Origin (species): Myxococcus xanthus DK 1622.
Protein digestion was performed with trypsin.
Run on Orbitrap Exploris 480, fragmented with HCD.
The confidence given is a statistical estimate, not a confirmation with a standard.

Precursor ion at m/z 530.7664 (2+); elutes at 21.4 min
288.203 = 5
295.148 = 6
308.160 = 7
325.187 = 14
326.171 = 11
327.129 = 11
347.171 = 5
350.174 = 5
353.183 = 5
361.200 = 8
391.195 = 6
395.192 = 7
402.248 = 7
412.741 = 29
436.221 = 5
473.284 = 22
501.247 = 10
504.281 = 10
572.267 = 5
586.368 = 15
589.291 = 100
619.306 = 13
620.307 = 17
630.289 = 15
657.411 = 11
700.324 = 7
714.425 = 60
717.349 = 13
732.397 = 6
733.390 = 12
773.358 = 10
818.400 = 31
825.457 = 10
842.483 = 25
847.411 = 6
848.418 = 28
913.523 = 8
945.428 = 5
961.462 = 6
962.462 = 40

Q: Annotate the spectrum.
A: y(2) at 361.200 | y(4) at 589.291 | y(4)^2+ at 295.148 | y(5) at 717.349 | y(6) at 818.400 | b(6) at 700.324 | y(4)-17 at 572.267 | b(3)-18 at 326.171

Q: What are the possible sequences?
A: ELTQPMWR [very strong, 98%]
Further peaks fit a co-eluting peptide: FAQGALANLR (2+), giving y(2) at 288.203 | b(3) at 347.171 | y(3) at 402.248 | y(4) at 473.284 | y(5) at 586.368 | y(7) at 714.425 | y(8) at 842.483 | y(9) at 913.523